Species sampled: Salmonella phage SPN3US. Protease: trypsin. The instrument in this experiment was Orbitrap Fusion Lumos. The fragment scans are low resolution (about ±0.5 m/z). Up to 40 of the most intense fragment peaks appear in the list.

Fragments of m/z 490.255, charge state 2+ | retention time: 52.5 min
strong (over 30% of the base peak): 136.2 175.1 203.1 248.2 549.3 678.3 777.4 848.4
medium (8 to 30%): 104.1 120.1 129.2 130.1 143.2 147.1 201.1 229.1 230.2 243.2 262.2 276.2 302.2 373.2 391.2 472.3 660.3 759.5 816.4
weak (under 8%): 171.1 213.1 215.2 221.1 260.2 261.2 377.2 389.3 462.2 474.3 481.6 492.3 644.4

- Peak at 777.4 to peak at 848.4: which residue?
  Here the gap is 71.0, a match for alanine (A) with its residue mass of 71.0.

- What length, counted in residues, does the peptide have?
  It has 9 residues.

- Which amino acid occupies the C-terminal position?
  Arginine, i.e. R.

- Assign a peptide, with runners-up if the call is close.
  MAVEGGFLR (confidence 99%)

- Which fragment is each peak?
  m/z 120.1: imm F
m/z 175.1: y1
m/z 203.1: b2
m/z 302.2: b3
m/z 389.3: y7 2+
m/z 474.3: y4-H2O
m/z 492.3: y4
m/z 549.3: y5
m/z 660.3: y6-H2O
m/z 678.3: y6
m/z 759.5: y7-H2O
m/z 777.4: y7
m/z 848.4: y8